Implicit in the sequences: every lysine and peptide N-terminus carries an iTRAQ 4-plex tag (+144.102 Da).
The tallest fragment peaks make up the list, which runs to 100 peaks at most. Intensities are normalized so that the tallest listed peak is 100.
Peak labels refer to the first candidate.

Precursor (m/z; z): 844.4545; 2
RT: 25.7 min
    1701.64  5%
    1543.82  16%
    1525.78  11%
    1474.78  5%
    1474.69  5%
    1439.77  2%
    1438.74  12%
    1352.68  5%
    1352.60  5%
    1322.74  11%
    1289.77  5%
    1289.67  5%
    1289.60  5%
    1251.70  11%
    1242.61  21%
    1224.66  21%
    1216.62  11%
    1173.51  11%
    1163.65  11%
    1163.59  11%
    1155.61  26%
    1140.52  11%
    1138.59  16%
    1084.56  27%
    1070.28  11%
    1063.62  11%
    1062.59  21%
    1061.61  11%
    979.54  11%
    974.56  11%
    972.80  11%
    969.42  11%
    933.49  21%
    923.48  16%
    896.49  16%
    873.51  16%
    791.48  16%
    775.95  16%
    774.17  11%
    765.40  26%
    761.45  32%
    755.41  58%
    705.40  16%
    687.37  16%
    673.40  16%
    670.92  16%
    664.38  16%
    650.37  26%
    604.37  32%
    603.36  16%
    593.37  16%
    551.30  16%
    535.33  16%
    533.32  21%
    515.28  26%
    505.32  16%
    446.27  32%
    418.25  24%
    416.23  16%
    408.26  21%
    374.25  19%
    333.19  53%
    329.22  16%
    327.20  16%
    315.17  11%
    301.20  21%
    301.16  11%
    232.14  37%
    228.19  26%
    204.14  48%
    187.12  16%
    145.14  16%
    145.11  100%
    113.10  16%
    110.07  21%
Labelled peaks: y5 at 755.41; y8 +TID at 1084.56; y9 +A at 1155.61; y10 +S at 1242.61; b1 +S at 232.14; b2 +T at 333.19; b3 +L at 446.27; b4 +S at 533.32; b5 +A at 604.37; b6 +T at 705.40; b8 +ID at 933.49; b9²⁺ +K at 603.36; y9-NH3 at 1138.59; y10-H2O at 1224.66; y12-H2O at 1438.74; y12-NH3 at 1439.77; b2-H2O at 315.17; b4-H2O at 515.28; b6-H2O at 687.37; a1 at 204.14; int. DKY at 551.30; int. DKYV at 650.37; int. IDKY at 664.38; cleaved tag at 145.11
Candidate: STLSATIDKYVDS
Assignment confidence: firm
Other contenders: n/a
Modifications: only the fixed ones | Calculated monoisotopic mass: 1686.8920 Da | Share of listed intensity explained: 49% | Source protein: Thioredoxin (COLO4_33803, A0A1R3GR96)

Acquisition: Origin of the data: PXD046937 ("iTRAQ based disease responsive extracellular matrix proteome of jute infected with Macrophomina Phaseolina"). This sample is of Corchorus olitorius origin. Sample conditions: run type: fraction series; material: seedling extracellular matrix; extract: CaCl2-extracted cell wall proteins; itraq mix: uninfected control (114), Macrophomina phaseolina infected 24 h (115), 48 h (116), 96 h (117); fraction: SCX fraction 7. Proteolysis: trypsin. Mass spectrometer: TripleTOF 6600.